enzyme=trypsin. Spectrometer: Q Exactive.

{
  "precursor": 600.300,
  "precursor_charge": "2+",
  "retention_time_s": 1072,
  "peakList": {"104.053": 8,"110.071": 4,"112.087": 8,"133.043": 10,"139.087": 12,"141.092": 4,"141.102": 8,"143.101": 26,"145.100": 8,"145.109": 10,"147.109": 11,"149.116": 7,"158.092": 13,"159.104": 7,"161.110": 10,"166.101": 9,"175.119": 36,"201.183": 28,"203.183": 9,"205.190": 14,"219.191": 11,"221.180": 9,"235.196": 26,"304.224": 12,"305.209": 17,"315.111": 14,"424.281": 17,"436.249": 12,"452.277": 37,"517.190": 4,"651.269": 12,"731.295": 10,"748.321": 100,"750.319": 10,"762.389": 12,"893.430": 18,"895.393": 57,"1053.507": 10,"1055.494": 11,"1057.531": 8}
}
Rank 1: (itraq8)-FPGC(cam)MAGR - 90%
Chemical formula: C44[13C]7H82N15[15N]O13S2
Calculated monoisotopic mass: 1198.5894 Da
Matched intensity: 41%
Bond coverage: 3 of 7
Neutral mass: 1198.585 Da
Interpreted peaks:
mz,ion
104.053,immonium M
112.087,immonium R-NH3
133.043,immonium C(cam)
158.092,y1-NH3
175.119,y1
315.111,internal PGC(cam)
424.281,a1
452.277,b1
517.190,internal PGC(cam)MA
651.269,y6
731.295,y7-NH3
748.321,y7